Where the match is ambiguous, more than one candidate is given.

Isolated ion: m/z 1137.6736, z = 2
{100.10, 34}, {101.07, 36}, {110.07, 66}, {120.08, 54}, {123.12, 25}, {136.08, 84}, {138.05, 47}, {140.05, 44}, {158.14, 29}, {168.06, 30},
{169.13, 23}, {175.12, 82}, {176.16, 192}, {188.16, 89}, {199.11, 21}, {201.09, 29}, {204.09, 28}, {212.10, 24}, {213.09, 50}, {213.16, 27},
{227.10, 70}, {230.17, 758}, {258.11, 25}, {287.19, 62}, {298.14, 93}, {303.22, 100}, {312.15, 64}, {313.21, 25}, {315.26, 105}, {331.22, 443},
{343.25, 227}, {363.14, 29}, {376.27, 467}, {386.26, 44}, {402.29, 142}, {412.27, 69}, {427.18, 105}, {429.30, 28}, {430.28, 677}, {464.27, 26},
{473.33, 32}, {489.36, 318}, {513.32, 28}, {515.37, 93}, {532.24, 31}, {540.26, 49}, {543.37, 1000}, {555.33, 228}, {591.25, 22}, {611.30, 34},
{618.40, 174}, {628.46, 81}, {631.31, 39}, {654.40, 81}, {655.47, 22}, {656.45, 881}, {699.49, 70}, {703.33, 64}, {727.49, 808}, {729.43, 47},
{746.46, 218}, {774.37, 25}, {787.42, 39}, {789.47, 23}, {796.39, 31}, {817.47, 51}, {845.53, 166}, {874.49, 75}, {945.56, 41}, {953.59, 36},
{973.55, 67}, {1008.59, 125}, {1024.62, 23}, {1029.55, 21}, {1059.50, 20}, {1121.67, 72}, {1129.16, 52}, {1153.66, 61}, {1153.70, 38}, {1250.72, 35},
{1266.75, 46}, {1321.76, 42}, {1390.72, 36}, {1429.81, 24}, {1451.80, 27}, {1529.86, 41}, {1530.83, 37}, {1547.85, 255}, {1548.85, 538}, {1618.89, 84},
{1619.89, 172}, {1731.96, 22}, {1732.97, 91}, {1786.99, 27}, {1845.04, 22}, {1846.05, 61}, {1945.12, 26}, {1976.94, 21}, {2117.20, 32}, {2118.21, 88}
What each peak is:
- 376.27: y1
- 489.36: y2
- 618.40: y3
- 746.46: y4
- 845.53: y5
- 1008.59: y6
- 1121.67: y7
- 1250.72: y8
- 1321.76: y9
- 1547.85: y11
- 1618.89: y12
- 1731.96: y13
- 1845.04: y14
- 331.22: b1
- 430.28: b2
- 543.37: b3
- 656.45: b4
- 727.49: b5
- 953.59: b7
- 1024.62: b8
- 1153.66: b9
- 1266.75: b10
- 1429.81: b11
- 729.43: y4-NH3
- 1530.83: y11-NH3
- 412.27: b2-H2O
- 303.22: a1
- 402.29: a2
- 515.37: a3
- 628.46: a4
- 699.49: a5
- 1129.16: prec-NH3^2
- 199.11: internal PE-CO
- 201.09: internal EA
- 213.16: internal VL
- 227.10: internal PE
- 258.11: internal QE
- 298.14: internal APE
- 427.18: internal PEAE
- 540.26: internal PEAEL
- 703.33: internal PEAELY
- 101.07: imm. Q
- 136.08: imm. Y
- 230.17: whole tag
Peptide candidates:
#1 (+229.16)-TVLLAPEAELYVQELK(+229.16), 0.99
Theoretical neutral mass: 2273.3288 Da
Precursor mass error: +1.7 ppm
Share of listed intensity explained: 69%
Backbone bonds with an ion: 14 of 15
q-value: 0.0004
Protein: Zinc finger MYND domain-containing protein 10 (NEMVEDRAFT_v1g165958, A7S3C8)
Position in protein: 10-25
Taxon: Nematostella vectensis
Order taken from the database: P6-E7

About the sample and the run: Derived from Nematostella vectensis. Protease used: trypsin. Spectra were acquired on Q Exactive.